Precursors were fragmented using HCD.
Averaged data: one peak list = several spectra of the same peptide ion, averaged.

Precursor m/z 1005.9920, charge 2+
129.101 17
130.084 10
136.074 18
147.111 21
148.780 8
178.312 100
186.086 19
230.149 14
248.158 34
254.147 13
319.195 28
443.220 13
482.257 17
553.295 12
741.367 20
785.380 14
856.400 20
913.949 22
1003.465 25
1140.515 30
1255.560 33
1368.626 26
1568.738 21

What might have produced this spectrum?
1) GQSGISLIDHFDTSAYATK, 0.99

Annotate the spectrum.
[(147.111, "y1"), (248.158, "y2"), (319.195, "y3"), (482.257, "y4"), (553.295, "y5"), (741.367, "y7"), (856.400, "y8"), (1003.465, "y9"), (1140.515, "y10"), (1255.560, "y11"), (1368.626, "y12"), (1568.738, "y14"), (186.086, "b2"), (443.220, "b5"), (129.101, "y1-H2O"), (130.084, "y1-NH3"), (230.149, "y2-H2O"), (136.074, "immonium Y")]

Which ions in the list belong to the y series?
y1, y2, y3, y4, y5, y7, y8, y9, y10, y11, y12 and y14.

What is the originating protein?
3-oxoacyl-[acyl-carrier-protein] synthase 2 (fabF, P0AAI5), residues 31 to 49.

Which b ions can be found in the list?
b2 and b5.

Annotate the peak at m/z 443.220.
Ion b5 is the peak at m/z 443.220: the first 5 residues (GQSGI), charge 1+.